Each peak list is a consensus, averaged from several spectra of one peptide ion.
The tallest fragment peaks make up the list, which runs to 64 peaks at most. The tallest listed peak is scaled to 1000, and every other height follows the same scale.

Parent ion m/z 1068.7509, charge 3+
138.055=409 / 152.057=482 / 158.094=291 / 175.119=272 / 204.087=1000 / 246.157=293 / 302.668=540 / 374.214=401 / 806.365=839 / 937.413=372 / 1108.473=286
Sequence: NASNDGSEGM[Oxidation]LGAGTGMDAN[Deamidated]GGN[Deamidated]GNMSSEEQAR
Reliability: 0.25
Other contenders: N[Deamidated]ASNDGSEGM[Oxidation]LGAGTGMDANGGN[Deamidated]GNMSSEEQAR, probability 0.10; N[Deamidated]ASNDGSEGM[Oxidation]LGAGTGMDAN[Deamidated]GGNGNMSSEEQAR, probability 0.10; NASN[Deamidated]DGSEGM[Oxidation]LGAGTGMDANGGN[Deamidated]GNMSSEEQAR, probability 0.05
The fragments leave the site open.
Assigned peaks for the leading candidate: y7+ 806.365, y3+ 374.214, y8+ 937.413, y2+ 246.157, a2+ 158.094, y10+ 1108.473, y1+ 175.119

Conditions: The sample derives from Escherichia coli. The data were collected using HCD fragmentation.